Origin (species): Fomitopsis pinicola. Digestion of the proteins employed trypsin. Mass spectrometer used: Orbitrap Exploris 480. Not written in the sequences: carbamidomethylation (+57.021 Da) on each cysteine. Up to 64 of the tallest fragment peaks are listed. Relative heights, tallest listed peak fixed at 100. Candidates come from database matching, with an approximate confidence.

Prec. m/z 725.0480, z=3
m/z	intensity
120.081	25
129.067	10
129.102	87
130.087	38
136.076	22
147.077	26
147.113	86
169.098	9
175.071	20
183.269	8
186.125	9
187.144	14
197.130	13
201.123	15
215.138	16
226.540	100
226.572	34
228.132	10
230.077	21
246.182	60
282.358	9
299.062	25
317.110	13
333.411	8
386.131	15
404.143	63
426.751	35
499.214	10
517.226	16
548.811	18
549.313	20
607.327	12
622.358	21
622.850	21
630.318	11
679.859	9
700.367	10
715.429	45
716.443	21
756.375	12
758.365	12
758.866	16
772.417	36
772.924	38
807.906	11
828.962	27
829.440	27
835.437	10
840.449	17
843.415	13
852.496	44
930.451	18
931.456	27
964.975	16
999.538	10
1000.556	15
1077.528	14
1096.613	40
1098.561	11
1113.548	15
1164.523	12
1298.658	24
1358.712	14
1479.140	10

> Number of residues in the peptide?
20 amino acid residues.

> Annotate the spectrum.
147.113,y1
246.182,y2
715.429,y7
852.496,y8
426.751,y8^2
1096.613,y10
548.811,y10^2
1358.712,y12
679.859,y12^2
772.417,y14^2
828.962,y15^2
175.071,b2
404.143,b4
517.226,b5
630.318,b6
930.451,b9
1077.528,b10
758.365,b14^2
807.906,b15^2
843.415,b16^2
129.102,y1-H2O
130.087,y1-NH3
386.131,b4-H2O
499.214,b5-H2O
147.077,a2
186.125,internal GK
230.077,internal ND
317.110,internal SND
120.081,immonium F
549.313,y10^2+i
758.866,b14^2+i
772.924,y14^2+i

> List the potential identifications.
SSNDLLGKDFPFHGVALEVK - 0.99

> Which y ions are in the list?
y1, y2, y7, y8, y10, y12, y14 and y15.

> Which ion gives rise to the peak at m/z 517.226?
The annotation at m/z 517.226 is b5, which stands for the first 5 residues (SSNDL), charge 1+.